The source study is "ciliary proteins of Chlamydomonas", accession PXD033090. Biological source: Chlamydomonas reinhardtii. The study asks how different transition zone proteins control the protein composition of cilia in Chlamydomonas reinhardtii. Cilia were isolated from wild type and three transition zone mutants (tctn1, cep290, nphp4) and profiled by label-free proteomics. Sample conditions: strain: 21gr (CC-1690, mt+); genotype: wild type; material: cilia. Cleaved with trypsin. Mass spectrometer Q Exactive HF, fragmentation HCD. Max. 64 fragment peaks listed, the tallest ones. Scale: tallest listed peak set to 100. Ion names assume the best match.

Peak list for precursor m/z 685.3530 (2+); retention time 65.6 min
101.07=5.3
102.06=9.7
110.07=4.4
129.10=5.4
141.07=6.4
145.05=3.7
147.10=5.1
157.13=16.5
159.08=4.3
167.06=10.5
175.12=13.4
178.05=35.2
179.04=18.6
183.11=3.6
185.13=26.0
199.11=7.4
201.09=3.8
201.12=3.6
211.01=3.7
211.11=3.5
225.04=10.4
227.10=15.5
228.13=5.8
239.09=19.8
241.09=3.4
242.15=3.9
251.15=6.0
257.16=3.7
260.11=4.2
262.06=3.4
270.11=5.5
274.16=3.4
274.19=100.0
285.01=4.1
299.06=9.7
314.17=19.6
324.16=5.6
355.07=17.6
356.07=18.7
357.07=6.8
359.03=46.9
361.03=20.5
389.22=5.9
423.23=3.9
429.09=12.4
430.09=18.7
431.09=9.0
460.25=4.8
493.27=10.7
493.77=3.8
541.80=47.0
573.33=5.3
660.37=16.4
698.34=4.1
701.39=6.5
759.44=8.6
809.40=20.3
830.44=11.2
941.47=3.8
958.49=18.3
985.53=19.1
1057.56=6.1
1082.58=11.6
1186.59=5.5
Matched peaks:
- 175.12: y1 +R
- 274.19: y2 +V
- 389.22: y3 +D
- 660.37: y6 +GTI
- 759.44: y7 +V
- 985.53: y9 +PE
- 493.27: y9^2+
- 1082.58: y10 +P
- 541.80: y10^2+
- 159.08: b2 +AS
- 257.16: y2-17
- 141.07: b2-18
- 270.11: b3-18
- 324.16: internal EPP
- 423.23: internal PPEV
- 102.06: E immonium
Plausible peptides:
#1 ASEPPEVGTIDVR (prob. 99%)
PTMs: none | Calculated monoisotopic mass: 1368.6885 Da | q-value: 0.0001 | Order not shown by the fragments: A1-S2, P5-E6, G8-I10
Probable co-eluting peptide: IAEVQEQIADVR (2+), giving b2 185.13, b3 314.17, y4 460.25, y5 573.33, y6 701.39, y7 830.44, y8 958.49